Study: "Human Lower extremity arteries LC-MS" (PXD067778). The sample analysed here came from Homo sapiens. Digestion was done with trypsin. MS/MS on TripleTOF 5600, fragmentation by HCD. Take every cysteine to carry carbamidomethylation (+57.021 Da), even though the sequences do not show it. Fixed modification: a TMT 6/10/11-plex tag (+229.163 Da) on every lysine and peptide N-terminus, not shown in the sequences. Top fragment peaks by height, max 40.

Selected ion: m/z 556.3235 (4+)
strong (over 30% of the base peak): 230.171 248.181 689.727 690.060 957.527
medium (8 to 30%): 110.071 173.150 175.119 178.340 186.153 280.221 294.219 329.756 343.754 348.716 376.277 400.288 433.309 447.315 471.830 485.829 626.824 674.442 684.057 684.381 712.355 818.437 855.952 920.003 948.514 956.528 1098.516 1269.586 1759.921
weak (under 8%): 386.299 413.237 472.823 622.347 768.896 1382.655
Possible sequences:
- KVLGNPSNEELNAK with a sodium ion in place of a proton (+21.982 Da); the site is not settled | fairly high
Taxon: Homo sapiens; Neutral mass: 2221.265 Da
Explained peaks: {"230.171": "cleaved tag", "294.219": "b1++", "343.754": "b2++", "376.277": "y1", "447.315": "y2", "485.829": "b5++", "626.824": "y9++", "674.442": "y4", "712.355": "y11++", "768.896": "y12++", "818.437": "y13++"}